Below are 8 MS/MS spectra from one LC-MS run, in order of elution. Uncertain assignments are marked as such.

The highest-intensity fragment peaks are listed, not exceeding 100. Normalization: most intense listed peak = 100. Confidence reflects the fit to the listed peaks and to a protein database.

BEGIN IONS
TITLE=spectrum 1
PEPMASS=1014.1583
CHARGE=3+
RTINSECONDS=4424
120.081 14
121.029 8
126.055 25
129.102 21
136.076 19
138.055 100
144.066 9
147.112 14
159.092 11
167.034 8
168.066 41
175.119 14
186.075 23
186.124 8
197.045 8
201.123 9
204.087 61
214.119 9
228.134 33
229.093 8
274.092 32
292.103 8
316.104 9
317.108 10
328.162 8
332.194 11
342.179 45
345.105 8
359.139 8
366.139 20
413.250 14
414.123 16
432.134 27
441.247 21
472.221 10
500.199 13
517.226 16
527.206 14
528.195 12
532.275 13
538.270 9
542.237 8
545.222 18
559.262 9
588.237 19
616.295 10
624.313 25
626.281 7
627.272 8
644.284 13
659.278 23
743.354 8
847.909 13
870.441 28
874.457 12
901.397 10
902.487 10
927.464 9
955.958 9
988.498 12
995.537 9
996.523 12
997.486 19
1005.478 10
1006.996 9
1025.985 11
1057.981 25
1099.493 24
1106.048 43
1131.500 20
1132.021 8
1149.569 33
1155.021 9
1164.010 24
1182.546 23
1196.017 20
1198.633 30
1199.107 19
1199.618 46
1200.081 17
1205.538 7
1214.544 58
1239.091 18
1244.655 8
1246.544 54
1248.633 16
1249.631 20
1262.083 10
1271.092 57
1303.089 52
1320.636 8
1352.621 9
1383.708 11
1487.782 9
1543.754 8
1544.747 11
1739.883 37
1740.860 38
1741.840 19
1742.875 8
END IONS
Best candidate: SN[+0.9840]NDIVVSPTC[+57.0215]LPVC[+57.0215]GQPINHISAYQR, 55% or SNN[+0.9840]DIVVSPTC[+57.0215]LPVC[+57.0215]GQPINHISAYQR, 40%
The site of the modification is ambiguous.
Assignments (first sequence): y21(2+) isotope = 1199.618, y19(2+) = 1106.048, y15 = 1739.883, y20(2+) = 1149.569, y10 = 1198.633, y15(2+) = 870.441, b4 = 432.134, y5 = 624.313, y21(2+) = 1199.107, immonium Y = 136.076, b5 = 545.222, b22-H2O(2+) = 1200.081, a5 = 517.226, y22(2+) = 1248.633, b4-H2O = 414.123, y1 = 175.119, b5-H2O = 527.206, b6 = 644.284, y7 = 874.457, y8 = 988.498, b5-NH3 = 528.195, y12 = 1383.708, y13 isotope = 1544.747, internal PTC[+57.0215]L = 472.221, b3 = 317.108, a6 = 616.295, y17(2+) = 1006.996, b7 = 743.354, y13 = 1543.754, internal PVC[+57.0215]GQ = 542.237, b6-NH3 = 627.272, internal N[+0.9840]ND = 345.105, internal PTC[+57.0215] = 359.139, b6-H2O = 626.281

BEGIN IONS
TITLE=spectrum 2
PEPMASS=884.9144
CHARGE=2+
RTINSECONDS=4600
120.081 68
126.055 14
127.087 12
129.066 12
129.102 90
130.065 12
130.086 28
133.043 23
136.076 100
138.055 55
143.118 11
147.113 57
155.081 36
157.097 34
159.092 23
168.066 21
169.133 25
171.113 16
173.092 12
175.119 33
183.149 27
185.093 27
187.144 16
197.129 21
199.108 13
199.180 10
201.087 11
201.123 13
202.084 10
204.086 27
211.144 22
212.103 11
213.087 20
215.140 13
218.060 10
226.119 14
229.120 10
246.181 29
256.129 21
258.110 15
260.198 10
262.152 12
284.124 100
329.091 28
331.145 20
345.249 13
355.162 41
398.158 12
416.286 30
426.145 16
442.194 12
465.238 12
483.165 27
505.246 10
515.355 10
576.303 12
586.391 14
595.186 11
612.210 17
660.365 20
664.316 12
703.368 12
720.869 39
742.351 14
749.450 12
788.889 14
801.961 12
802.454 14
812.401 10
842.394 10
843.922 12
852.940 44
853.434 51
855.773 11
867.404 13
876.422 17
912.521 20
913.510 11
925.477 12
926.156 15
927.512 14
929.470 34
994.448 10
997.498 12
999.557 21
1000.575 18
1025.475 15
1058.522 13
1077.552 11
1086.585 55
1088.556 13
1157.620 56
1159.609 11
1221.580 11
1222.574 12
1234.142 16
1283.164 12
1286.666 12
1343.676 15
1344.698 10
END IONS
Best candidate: C[+57.0215]AN[-17.0265]PGEASSYYAVAVVK, 75% or another sequence or form, 25%
Assignments: internal PGE = 284.124, immonium Y = 136.076, y1-H2O = 129.102, y1 = 147.113, y11 = 1157.620, y10 = 1086.585, internal PGEA = 355.162, y14(2+) = 720.869, y4 = 416.286, y2 = 246.181, b3 = 329.091, y1-NH3 = 130.086, b5 = 483.165, a1 = 133.043, y9 = 999.557, y8 = 912.521, b6 = 612.210, b4 = 426.145, y13 = 1343.676, internal GEA = 258.110, y6 = 586.391, y3 = 345.249, y7 = 749.450, y12 = 1286.666, internal PGEAS = 442.194, b6-NH3 = 595.186, y5 = 515.355

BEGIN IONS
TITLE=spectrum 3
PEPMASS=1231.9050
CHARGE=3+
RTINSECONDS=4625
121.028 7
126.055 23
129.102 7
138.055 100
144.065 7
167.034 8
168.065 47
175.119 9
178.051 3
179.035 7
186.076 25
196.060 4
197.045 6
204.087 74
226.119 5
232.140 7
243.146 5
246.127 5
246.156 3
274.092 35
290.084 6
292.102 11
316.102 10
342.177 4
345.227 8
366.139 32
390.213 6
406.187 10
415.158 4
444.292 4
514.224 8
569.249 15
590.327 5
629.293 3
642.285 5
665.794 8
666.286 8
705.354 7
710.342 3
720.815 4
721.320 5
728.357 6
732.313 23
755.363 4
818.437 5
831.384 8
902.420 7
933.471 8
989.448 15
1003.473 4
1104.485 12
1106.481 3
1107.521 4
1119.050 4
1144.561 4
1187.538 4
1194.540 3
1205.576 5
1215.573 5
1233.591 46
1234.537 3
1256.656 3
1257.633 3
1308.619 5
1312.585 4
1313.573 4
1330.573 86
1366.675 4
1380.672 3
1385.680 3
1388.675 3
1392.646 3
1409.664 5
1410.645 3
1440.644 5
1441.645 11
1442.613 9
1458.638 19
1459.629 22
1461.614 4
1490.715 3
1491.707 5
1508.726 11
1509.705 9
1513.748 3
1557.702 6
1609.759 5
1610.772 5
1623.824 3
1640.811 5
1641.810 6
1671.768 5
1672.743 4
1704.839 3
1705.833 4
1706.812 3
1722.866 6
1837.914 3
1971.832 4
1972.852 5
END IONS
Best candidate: NKFSIDLDSSSNTVTLN[+0.9840]GQNVQPEDSAVYYC[+57.0215]AR, 60% or NKFSIDLDSSSNTVTLNGQN[+0.9840]VQPEDSAVYYC[+57.0215]AR, 25% or another sequence or form, 15%
Assignments (first sequence): y11 = 1330.573, y5 = 732.313, y12 isotope = 1459.629, y12 = 1458.638, y4 = 569.249, y8 = 989.448, y9 = 1104.485, b14 = 1508.726, y3 = 406.187, y1 = 175.119, y6 = 831.384, b8 = 933.471, y11(2+) = 665.794, y7 = 902.420, b6 = 705.354, b3 = 390.213, b16 = 1722.866, y13 = 1557.702, b15 isotope = 1610.772, y12-NH3(2+) = 721.320, b13 = 1409.664, b5 = 590.327, b2 = 243.146, y14 = 1671.768, b14-NH3 = 1491.707, y17 isotope = 1972.852, b7 = 818.437, b12 = 1308.619, y12-H2O = 1440.644, b15 = 1609.759, b2-NH3 = 226.119, b16-NH3 = 1705.833, b10 = 1107.521, y12-H2O(2+) = 720.815, internal QNV = 342.177, internal N[+0.9840]GQN = 415.158, y11-H2O = 1312.585, b9-NH3 = 1003.473, y17 = 1971.832, b13-NH3 = 1392.646, b14-H2O = 1490.715, b11 = 1194.540, b17 = 1837.914, y2 = 246.156, b16-H2O = 1704.839

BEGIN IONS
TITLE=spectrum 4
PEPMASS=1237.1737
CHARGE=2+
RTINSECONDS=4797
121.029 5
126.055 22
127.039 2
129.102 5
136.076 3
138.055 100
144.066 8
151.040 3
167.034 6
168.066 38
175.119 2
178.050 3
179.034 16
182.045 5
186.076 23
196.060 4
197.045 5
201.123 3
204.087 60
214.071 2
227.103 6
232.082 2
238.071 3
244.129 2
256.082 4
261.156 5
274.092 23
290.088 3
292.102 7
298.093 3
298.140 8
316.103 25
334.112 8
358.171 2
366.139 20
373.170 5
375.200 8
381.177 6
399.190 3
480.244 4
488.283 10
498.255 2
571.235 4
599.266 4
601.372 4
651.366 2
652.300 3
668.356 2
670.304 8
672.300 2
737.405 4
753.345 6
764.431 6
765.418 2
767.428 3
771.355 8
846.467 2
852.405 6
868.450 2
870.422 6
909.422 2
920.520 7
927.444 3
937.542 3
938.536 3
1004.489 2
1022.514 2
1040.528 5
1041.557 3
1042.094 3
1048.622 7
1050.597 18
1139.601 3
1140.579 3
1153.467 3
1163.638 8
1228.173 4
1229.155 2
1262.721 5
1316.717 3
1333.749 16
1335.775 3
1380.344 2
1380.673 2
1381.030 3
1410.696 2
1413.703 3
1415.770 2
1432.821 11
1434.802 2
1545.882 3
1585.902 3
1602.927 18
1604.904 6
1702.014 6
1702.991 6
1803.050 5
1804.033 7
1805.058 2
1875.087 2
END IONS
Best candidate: VTGDPEATVGLVAVDKGVYILNNK at M+1, 99%
Assignments: y20(2+) = 1050.597, y15 = 1602.927, y12 = 1333.749, y13 = 1432.821, y4 = 488.283, b7 = 670.304, y3 = 375.200, y10 = 1163.638, internal PEA = 298.140, b8 = 771.355, y9 = 1048.622, y8 = 920.520, y6 = 764.431, b8-H2O = 753.345, y16 = 1702.014, b9 = 870.422, b9-H2O = 852.405, y2 = 261.156, y11 = 1262.721, b4 = 373.170, y17 = 1803.050, b11 = 1040.528, y1-H2O = 129.102, precursor-NH3(2+) = 1228.173, b6 = 599.266, y5 = 601.372, immonium Y = 136.076, internal PEAT = 399.190, b10 = 927.444, b2 = 201.123, b7-H2O = 652.300, y12-NH3 = 1316.717, y15-NH3 = 1585.902, b12 = 1139.601, y18(2+) = 937.542, internal PEATV = 498.255, y2-NH3 = 244.129, y7-NH3 = 846.467, b11-H2O = 1022.514, y3-NH3 = 358.171, b10-H2O = 909.422

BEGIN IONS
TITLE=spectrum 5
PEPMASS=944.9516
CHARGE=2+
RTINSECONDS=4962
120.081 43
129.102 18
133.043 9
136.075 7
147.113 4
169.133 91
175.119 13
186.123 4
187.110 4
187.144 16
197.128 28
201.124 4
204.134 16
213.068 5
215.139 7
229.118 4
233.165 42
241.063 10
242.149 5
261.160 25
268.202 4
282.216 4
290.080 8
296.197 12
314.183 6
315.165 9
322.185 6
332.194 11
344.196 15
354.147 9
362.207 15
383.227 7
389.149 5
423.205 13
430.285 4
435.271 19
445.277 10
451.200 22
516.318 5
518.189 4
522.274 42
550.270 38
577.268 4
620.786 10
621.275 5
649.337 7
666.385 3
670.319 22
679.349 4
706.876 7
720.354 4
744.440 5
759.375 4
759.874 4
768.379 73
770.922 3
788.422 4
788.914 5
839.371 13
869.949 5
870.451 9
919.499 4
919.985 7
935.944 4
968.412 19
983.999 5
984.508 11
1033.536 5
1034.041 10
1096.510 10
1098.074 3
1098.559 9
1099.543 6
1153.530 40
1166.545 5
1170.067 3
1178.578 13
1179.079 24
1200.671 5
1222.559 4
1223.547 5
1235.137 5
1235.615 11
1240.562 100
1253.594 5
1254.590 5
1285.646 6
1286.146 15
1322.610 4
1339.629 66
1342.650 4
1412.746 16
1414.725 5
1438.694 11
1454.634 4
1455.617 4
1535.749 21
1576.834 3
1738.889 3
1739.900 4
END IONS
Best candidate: C[+39.9949]PIPVVSGKEC[+57.0215]EDIFR, 75% or another sequence or form, 25%
Assignments: y10 = 1240.562, internal PV-CO = 169.133, y13(2+) = 768.379, y11 = 1339.629, immonium F = 120.081, internal IF-CO = 233.165, a5 = 522.274, y9 = 1153.530, b5 = 550.270, internal PV = 197.128, internal IF = 261.160, y11(2+) = 670.319, b4 = 451.200, y13 = 1535.749, y7 = 968.412, y3 = 435.271, y1 = 175.119, y6 = 839.371, a4 = 423.205, internal PVV = 296.197, y12 = 1438.694, b2 = 241.063, y10(2+) = 620.786, y8 = 1096.510, internal GKE = 315.165, b3 = 354.147, immonium C(cam) = 133.043, internal EC[+57.0215] = 290.080, internal PVVS = 383.227, b6 = 649.337, y2 = 322.185, a2 = 213.068, y13-H2O(2+) isotope = 759.874, y10-H2O = 1222.559, internal GK = 186.123, y11-NH3 = 1322.610, y13-H2O(2+) = 759.375, y9(2+) = 577.268, b13 = 1454.634, internal DI-CO = 201.124, precursor-H2O(2+) = 935.944, internal C[+57.0215]EDI = 518.189, internal DI = 229.118

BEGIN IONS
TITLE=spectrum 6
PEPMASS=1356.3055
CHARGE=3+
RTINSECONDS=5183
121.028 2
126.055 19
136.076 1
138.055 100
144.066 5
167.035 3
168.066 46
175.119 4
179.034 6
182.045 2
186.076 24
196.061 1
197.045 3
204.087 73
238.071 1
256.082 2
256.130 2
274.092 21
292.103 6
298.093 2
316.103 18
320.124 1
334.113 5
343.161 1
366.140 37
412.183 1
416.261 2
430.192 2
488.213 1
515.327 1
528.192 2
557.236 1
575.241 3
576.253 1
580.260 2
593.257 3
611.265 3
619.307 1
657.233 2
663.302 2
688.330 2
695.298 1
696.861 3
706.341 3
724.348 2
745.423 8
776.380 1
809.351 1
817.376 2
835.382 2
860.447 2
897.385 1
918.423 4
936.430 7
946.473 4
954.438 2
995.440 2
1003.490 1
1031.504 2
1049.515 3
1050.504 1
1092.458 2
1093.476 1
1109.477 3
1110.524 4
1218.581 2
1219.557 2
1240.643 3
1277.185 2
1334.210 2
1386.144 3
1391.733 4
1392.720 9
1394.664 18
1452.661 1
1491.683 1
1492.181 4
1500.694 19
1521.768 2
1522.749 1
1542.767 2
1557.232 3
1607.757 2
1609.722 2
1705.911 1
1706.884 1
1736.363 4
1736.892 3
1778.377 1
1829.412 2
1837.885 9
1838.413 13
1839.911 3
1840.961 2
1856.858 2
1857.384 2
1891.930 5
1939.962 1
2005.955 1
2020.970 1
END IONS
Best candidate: SSVSSYLETIPDPQQENWNPC[+57.0215]LEPGKYSN[+0.9840]TEVLQR, 90%
Assignments: y25(2+) = 1500.694, y23(2+) = 1394.664, y12 = 1392.720, y6 = 745.423, b9-H2O = 936.430, y16 = 1891.930, y1 = 175.119, y25-NH3(2+) = 1492.181, y16(2+) = 946.473, y9 = 1110.524, b6-H2O = 593.257, y12(2+) = 696.861, y23-NH3(2+) = 1386.144, b10-H2O = 1049.515, b7-H2O = 706.341, b6 = 611.265, y26(2+) = 1557.232, b3-H2O = 256.130, y13 = 1521.768, b8-H2O = 835.382, b7 = 724.348, y7 = 860.447, y27(2+) = 1607.757, y3 = 416.261, b9 = 954.438, b5-H2O = 430.192, y25-H2O(2+) = 1491.683, internal PDPQQE = 695.298, y4 = 515.327, b4-H2O = 343.161, y17 = 2005.955, y17(2+) = 1003.490, immonium Y = 136.076

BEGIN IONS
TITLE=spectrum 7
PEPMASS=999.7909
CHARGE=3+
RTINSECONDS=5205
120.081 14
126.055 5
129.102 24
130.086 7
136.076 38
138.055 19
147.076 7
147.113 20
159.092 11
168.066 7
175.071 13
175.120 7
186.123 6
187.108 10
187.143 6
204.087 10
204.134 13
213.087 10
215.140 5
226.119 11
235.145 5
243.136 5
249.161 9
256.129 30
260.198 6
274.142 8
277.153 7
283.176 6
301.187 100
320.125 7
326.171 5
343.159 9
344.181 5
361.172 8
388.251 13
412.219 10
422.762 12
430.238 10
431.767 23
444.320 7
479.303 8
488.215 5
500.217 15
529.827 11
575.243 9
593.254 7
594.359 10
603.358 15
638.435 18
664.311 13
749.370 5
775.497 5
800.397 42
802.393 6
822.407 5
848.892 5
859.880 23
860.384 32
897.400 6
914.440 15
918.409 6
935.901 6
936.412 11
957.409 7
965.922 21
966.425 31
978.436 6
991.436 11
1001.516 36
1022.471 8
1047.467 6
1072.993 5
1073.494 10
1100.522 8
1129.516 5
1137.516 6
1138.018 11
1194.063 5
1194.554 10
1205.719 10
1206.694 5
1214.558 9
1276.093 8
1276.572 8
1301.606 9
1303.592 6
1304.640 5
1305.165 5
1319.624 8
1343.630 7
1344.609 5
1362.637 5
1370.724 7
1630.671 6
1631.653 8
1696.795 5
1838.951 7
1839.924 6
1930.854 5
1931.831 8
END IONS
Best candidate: SSVSSYLETIPDPQQENWNPC[+57.0215]LEPGK and a sodium ion in place of a proton (+21.982 Da), position not fixed by the fragments, 90%
Assignments: y3 = 301.187, y7 = 800.397, immonium Y = 136.076, y16(2+) isotope = 966.425, b3-H2O = 256.129, y1-H2O = 129.102, y16(2+) = 965.922, y1 = 147.113, internal PC[+57.0215]LE = 500.217, y8 = 914.440, b2 = 175.071, y2 = 204.134, immonium W = 159.092, internal PQ = 226.119, y19(2+) isotope = 1138.018, y18(2+) isotope = 1073.494, y2-NH3 = 187.108, y4-H2O = 412.219, b12 = 1301.606, b4-H2O = 343.159, internal YL-CO = 249.161, y10 = 1214.558, y9 = 1100.522, b3 = 274.142, y17(2+) = 1022.471, b4 = 361.172, a2 = 147.076, y1-NH3 = 130.086, b6-H2O = 593.254, y16-NH3(2+) = 957.409, internal YL = 277.153, y19(2+) = 1137.516, y3-H2O = 283.176, internal TI-CO = 187.143, y2-H2O = 186.123, internal LET-H2O = 326.171, y14(2+) = 848.892, y18(2+) = 1072.993, y23(2+) = 1362.637, y20(2+) = 1194.063, y16 = 1930.854, internal LET = 344.181, internal TI = 215.140, y14 = 1696.795, internal LE = 243.136

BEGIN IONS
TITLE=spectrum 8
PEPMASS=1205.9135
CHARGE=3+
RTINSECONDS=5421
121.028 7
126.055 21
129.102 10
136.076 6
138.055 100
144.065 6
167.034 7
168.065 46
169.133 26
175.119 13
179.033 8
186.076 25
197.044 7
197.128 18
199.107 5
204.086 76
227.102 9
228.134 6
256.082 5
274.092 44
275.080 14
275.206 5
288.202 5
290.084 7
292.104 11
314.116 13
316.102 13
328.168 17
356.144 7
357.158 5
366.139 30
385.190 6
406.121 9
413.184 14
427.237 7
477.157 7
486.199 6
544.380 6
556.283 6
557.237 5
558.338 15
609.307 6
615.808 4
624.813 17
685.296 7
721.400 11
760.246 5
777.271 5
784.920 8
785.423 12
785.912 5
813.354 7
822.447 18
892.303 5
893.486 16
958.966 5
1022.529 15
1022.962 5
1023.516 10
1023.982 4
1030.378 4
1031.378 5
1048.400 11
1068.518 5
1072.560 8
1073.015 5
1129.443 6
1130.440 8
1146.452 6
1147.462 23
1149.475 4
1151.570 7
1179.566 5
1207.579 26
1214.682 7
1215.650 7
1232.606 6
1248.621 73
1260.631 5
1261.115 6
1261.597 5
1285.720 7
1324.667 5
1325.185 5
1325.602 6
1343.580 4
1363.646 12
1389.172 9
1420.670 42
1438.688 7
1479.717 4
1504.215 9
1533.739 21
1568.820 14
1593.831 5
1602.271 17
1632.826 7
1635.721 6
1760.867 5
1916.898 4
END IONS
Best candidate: C[+39.9949]GLVPVMVEQYDEAKC[+57.0215]ANPGEASSYYAVAVVKK, 40% or another sequence or form, 60%
Assignments: y29(2+) = 1602.271, b4 = 413.184, y15 = 1568.820, b3 = 314.116, y15(2+) isotope = 785.423, y1-H2O = 129.102, y25(2+) = 1389.172, y27(2+) = 1504.215, y15(2+) = 784.920, y11 = 1214.682, y12 = 1285.720, y26(2+) = 1438.688, b6 = 609.307, a4 = 385.190, y5 = 544.380, immonium Y = 136.076, y2 = 275.206

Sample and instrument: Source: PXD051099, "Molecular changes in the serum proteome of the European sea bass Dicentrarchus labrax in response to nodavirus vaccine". Organism of origin: Dicentrarchus labrax. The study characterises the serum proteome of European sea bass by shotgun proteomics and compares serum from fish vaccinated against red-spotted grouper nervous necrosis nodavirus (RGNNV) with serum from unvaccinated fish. Experimental condition: material: blood serum. The digest was prepared with trypsin. The instrument in this experiment was Orbitrap Exploris 480.